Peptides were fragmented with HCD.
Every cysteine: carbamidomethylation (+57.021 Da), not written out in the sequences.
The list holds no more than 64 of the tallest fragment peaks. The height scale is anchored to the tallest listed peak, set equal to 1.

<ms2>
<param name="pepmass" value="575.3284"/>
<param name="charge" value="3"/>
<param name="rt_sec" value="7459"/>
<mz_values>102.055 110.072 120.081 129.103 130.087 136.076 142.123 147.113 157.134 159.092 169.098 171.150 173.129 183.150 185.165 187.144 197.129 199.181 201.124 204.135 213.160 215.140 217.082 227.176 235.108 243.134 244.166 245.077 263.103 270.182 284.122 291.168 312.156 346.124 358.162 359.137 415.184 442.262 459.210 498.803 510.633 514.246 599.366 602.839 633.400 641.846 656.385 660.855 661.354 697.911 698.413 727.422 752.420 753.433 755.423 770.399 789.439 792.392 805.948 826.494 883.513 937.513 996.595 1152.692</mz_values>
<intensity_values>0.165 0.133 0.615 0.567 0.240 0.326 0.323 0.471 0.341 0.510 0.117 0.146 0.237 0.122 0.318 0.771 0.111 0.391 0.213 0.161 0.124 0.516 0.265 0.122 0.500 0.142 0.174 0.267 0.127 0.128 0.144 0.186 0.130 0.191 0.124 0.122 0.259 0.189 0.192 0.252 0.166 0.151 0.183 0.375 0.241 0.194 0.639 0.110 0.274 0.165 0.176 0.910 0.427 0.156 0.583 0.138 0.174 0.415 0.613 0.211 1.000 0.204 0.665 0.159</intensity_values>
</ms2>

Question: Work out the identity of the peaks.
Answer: 147.113 y1 +K; 599.366 y5; 656.385 y6 +G; 727.422 y7 +A; 826.494 y8 +V; 883.513 y9 +G; 442.262 y9++; 996.595 y10 +L; 498.803 y10++; 1152.692 y12 +GV; 697.911 y14++ +EL; 755.423 y15++ +D; 805.948 y16++ +T; 215.140 b2 +IT; 459.210 b4 +DE; 789.439 b16++; 129.103 y1-H2O; 130.087 y1-NH3; 197.129 b2-H2O; 312.156 b3-H2O; 187.144 a2; 185.165 internal-VL-CO; 213.160 internal-VL; 217.082 internal-TD; 243.134 internal-EL; 245.077 internal-DE; 270.182 internal-LGV; 346.124 internal-TDE; 358.162 internal-DEL; 415.184 internal-DELG; 102.055 immonium E; 698.413 y14++ M+1

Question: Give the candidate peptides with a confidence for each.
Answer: ITDELGVLGVAGPQARK
Assignment confidence: firm

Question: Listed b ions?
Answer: b2, b4 and b16.

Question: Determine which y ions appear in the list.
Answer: y1, y5, y6, y7, y8, y9, y10, y12, y14, y15 and y16.

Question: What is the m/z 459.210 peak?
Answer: m/z 459.210 represents b4, namely the first 4 residues (ITDE), charge 1+.

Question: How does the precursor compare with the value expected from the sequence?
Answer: By calculation the m/z is 575.3282, which means an error of +0.3 ppm.